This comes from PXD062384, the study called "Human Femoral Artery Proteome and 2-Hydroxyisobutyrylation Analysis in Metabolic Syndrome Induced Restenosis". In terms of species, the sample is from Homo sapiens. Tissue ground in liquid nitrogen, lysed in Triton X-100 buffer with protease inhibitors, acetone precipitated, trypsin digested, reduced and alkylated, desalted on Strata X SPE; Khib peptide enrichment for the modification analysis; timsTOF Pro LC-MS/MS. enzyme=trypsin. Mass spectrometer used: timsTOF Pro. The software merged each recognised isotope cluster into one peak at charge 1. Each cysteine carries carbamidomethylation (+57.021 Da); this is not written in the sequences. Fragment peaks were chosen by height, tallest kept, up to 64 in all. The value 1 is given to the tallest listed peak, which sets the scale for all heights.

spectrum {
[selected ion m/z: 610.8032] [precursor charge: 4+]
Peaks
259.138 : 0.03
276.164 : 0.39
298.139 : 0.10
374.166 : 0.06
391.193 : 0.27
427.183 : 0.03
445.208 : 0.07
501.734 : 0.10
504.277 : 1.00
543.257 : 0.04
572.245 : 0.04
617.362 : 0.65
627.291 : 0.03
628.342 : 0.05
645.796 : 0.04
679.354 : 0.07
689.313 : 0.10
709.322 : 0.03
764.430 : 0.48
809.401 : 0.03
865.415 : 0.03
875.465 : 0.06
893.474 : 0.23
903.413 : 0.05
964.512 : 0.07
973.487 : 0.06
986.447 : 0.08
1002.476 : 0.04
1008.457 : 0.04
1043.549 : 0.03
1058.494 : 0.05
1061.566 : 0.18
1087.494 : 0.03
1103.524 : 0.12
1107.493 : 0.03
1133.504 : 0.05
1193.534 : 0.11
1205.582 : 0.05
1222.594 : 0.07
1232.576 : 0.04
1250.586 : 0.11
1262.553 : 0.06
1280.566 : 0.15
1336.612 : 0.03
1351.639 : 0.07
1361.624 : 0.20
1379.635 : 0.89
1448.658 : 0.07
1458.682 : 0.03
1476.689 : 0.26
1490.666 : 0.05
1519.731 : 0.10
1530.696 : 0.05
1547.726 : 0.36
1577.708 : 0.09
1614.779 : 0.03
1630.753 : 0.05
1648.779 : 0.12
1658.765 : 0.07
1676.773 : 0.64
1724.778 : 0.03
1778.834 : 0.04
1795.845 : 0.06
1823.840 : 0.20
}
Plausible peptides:
1) VSGQGLHEGHTFEPAEFIIDTR, probability 99%
Modified residues: none
Chemical formula: C108H162N30O35
Error: +0.7 ppm
Cleavages seen: 13 of 21
Taxon: Homo sapiens
Order not shown by the fragments: V1-H7, E8-G9, T21-R22
Labelled peaks: y2-NH3 at 259.138; y2 at 276.164; internal EPA at 298.139; y3-NH3 at 374.166; y3 at 391.193; internal EPAE at 427.183; internal FEPA at 445.208; y4 at 504.277; b11-H2O++ at 543.257; y5 at 617.362; b7 at 679.354; y6 at 764.430; b9 at 865.415; y7-H2O at 875.465; y7 at 893.474; b17-H2O++ at 903.413; y8 at 964.512; b10 at 1002.476; y9-H2O at 1043.549; y9 at 1061.566; b11 at 1103.524; a12 at 1222.594; b12-H2O at 1232.576; b12 at 1250.586; a13 at 1351.639; b13-H2O at 1361.624; b13 at 1379.635; b14-H2O at 1458.682; b14 at 1476.689; a15 at 1519.731; b15-NH3 at 1530.696; b15 at 1547.726; y14-H2O at 1614.779; a16 at 1648.779; b16-H2O at 1658.765; b16 at 1676.773; a17 at 1795.845; b17 at 1823.840